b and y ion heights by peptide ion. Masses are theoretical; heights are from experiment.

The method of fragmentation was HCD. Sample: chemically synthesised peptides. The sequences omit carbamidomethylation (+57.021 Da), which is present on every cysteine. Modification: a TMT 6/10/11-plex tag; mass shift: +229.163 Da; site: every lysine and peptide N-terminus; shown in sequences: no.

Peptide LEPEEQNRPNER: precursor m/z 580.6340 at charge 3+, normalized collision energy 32
634.803: 999 "y10²⁺";
472.297: 959 "b2";
521.755: 949 "y8²⁺";
783.391: 939 "b11²⁺";
698.392: 689 "b4";
175.119: 609 "y1";
457.234: 559 "y7²⁺";
515.257: 539 "y4";
827.435: 400 "b5";
613.322: 340 "b8²⁺";
343.254: 160 "b1";
718.870: 150 "b10²⁺";
699.324: 140 "y11²⁺";
955.493: 70 "b6";
258.132: 50 "y4²⁺";
569.350: 50 "b3";
304.162: 40 "y2";
393.204: 40 "y6²⁺";
336.183: 30 "y5²⁺";
1069.536: 30 "b7";
418.204: 20 "y3"

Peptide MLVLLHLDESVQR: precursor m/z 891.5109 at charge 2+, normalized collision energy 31
618.321: 999 "y5";
573.363: 929 "b3";
686.447: 929 "b4";
799.531: 819 "b5";
983.490: 749 "y8";
474.295: 709 "b2";
361.211: 559 "b1";
846.432: 440 "y7";
1096.575: 440 "y9";
175.119: 430 "y1";
1209.659: 380 "y10";
1164.701: 320 "b8";
489.278: 310 "y4";
936.590: 220 "b6";
1421.811: 220 "y12";
1308.727: 200 "y11";
647.376: 190 "b9²⁺";
733.348: 150 "y6";
804.455: 100 "b12²⁺";
468.799: 90 "b6²⁺";
303.178: 80 "y2";
582.854: 80 "b8²⁺";
1049.674: 80 "b7";
1293.744: 80 "b9";
711.409: 70 "y12²⁺"

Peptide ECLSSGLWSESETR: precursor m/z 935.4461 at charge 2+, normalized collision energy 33
276.167: 999 "y2";
359.213: 739 "b1";
492.241: 659 "y4";
175.119: 639 "y1";
976.497: 559 "b7";
519.243: 509 "b2";
863.413: 410 "b6";
632.328: 350 "b3";
719.360: 320 "b4";
708.316: 230 "y6";
1238.565: 230 "y11";
806.392: 200 "b5";
1151.533: 200 "y10";
894.395: 160 "y7";
1162.576: 140 "b8";
1064.501: 130 "y9";
1378.651: 100 "b10";
1511.679: 100 "y13";
1351.649: 90 "y12";
621.284: 80 "y5"

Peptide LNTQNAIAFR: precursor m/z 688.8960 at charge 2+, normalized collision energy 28
343.254: 999 "b1";
175.119: 969 "y1";
1034.538: 919 "y9";
871.484: 699 "b6";
984.568: 599 "b7";
1055.605: 569 "b8";
457.297: 390 "b2";
1202.673: 330 "b9";
920.495: 310 "y8";
691.389: 250 "y6";
686.403: 240 "b4";
393.224: 210 "y3";
800.446: 210 "b5";
558.345: 190 "b3";
819.447: 190 "y7";
577.346: 170 "y5";
322.187: 160 "y2";
506.309: 110 "y4"

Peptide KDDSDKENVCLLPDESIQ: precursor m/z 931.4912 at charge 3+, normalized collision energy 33
1053.079: 999 "b12²⁺";
996.537: 679 "b11²⁺";
147.076: 380 "y1";
939.995: 320 "b10²⁺";
688.315: 210 "y6";
859.980: 170 "b9²⁺";
810.446: 140 "b8²⁺";
260.160: 120 "y2";
1159.119: 110 "b14²⁺";
409.245: 90 "b3²⁺";
1019.541: 90 "b5";
817.482: 80 "b3";
753.424: 70 "b7²⁺";
1223.641: 70 "b15²⁺";
1267.157: 70 "b16²⁺";
510.274: 50 "b5²⁺";
801.399: 50 "y7";
351.731: 40 "b2²⁺";
688.903: 30 "b6²⁺";
347.193: 20 "y3";
587.428: 20 "b1";
1323.699: 20 "b17²⁺"

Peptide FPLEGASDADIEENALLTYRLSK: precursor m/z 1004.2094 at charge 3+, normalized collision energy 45
377.239: 999 "b1";
1232.600: 340 "b10";
587.375: 300 "b3";
716.418: 300 "b4";
376.276: 290 "y1";
463.308: 290 "y2";
773.440: 270 "b5";
576.392: 240 "y3";
474.291: 190 "b2";
844.477: 160 "b6";
1046.536: 130 "b8";
1109.688: 110 "y7";
996.604: 100 "y6";
1407.852: 80 "y10";
895.556: 70 "y5";
1222.772: 70 "y8";
1293.809: 60 "y9";
732.493: 50 "y4";
931.509: 50 "b7";
833.472: 40 "y12²⁺";
890.014: 40 "y13²⁺";
1117.573: 40 "b9";
1665.937: 40 "y12";
647.408: 30 "y9²⁺";
768.951: 30 "y11²⁺";
448.282: 20 "y5²⁺";
498.806: 20 "y6²⁺";
555.348: 20 "y7²⁺";
704.430: 20 "y10²⁺"

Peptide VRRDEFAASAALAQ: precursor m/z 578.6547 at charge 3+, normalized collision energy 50
147.076: 999 "y1";
631.341: 281 "y7";
218.114: 267 "y2";
552.312: 253 "b7²⁺";
587.830: 253 "b8²⁺";
378.738: 197 "b4²⁺";
443.259: 169 "b5²⁺";
516.793: 141 "b6²⁺";
666.865: 127 "b10²⁺";
321.224: 98 "b3²⁺";
329.239: 56 "b1";
485.340: 56 "b2";
641.441: 28 "b3";
243.174: 14 "b2²⁺";
702.378: 14 "y8";
1032.579: 14 "b6"

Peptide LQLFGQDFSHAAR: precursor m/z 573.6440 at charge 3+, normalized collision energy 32
584.397: 999 "b3";
471.313: 739 "b2";
541.284: 480 "y5";
688.353: 310 "y6";
731.465: 310 "b4";
803.379: 310 "y7";
454.252: 290 "y4";
317.193: 250 "y3";
227.630: 210 "y4²⁺";
988.460: 200 "y9";
788.487: 180 "b5";
344.680: 170 "y6²⁺";
271.146: 140 "y5²⁺";
1031.572: 140 "b7";
175.119: 120 "y1";
343.254: 120 "b1";
402.193: 110 "y7²⁺";
494.733: 110 "y9²⁺";
246.156: 100 "y2";
931.438: 60 "y8";
916.545: 40 "b6";
1135.528: 40 "y10";
466.223: 30 "y8²⁺";
701.869: 20 "b10²⁺";
1178.641: 20 "b8";
1265.673: 20 "b9";
737.388: 10 "b11²⁺"

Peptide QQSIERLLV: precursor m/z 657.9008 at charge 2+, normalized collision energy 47
573.319: 999 "b3";
486.287: 799 "b2";
358.229: 589 "b1";
686.403: 360 "b4";
815.446: 360 "b5";
500.355: 290 "y4";
231.170: 270 "y2";
829.514: 130 "y7";
957.573: 100 "y8";
629.398: 70 "y5";
118.086: 40 "y1"

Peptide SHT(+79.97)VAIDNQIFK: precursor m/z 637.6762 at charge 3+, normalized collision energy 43
523.344: 999 "y2";
376.276: 639 "y1";
318.141: 450 "b3²⁺";
454.261: 250 "b2";
367.675: 210 "b4²⁺";
403.194: 200 "b5²⁺";
317.202: 140 "b1";
636.428: 130 "y3";
227.634: 70 "b2²⁺";
517.250: 40 "b7²⁺";
805.381: 40 "b5";
764.487: 20 "y4";
993.557: 20 "y6";
262.176: 10 "y2²⁺";
459.736: 10 "b6²⁺";
878.530: 10 "y5"

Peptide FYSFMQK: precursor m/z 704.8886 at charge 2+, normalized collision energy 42
377.239: 999 "b1";
376.276: 629 "y1";
627.334: 519 "b3";
540.302: 390 "b2";
504.334: 330 "y2";
635.375: 260 "y3";
774.402: 230 "b4";
869.475: 130 "y5";
782.443: 110 "y4";
905.443: 110 "b5";
1032.539: 80 "y6";
1033.501: 60 "b6"